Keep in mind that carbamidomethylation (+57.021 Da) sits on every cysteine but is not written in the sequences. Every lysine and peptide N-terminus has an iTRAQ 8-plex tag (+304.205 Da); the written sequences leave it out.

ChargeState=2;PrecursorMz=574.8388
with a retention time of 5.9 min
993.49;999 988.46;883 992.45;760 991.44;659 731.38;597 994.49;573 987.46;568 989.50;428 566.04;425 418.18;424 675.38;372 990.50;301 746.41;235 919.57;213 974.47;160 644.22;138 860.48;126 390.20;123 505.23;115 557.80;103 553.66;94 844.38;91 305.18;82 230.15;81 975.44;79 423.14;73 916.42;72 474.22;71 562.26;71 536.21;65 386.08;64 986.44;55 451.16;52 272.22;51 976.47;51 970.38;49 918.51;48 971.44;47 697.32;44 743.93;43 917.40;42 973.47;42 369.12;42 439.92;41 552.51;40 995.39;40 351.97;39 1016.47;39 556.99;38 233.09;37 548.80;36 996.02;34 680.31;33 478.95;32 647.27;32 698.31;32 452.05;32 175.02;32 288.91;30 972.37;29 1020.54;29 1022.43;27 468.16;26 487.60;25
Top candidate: LSGIANNR
Conf.: firm
Other contenders: none
PTMs: only the fixed ones | Precursor error: +1.2 ppm | Share of listed intensity explained: 29% | Bond coverage: 7 of 7 | Protein match: V-type proton ATPase subunit E (VMA4, P22203) | Protein positions: 107-114 | Neutral mass: 1147.663 Da
Peak identities:
175.02: y1
474.22: y4
644.22: y6
731.38: y7
418.18: b1
505.23: b2
562.26: b3
675.38: b4
746.41: b5
860.48: b6
974.47: b7
386.08: y3-NH3
390.20: a1
566.04: prec-H2O++
975.44: b7 iso1

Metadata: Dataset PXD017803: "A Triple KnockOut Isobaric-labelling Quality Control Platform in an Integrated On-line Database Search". organism=Saccharomyces cerevisiae. The protein sample was treated with trypsin for digestion. Fragmentation was carried out by CID. Fragment m/z values are accurate only to about 0.5.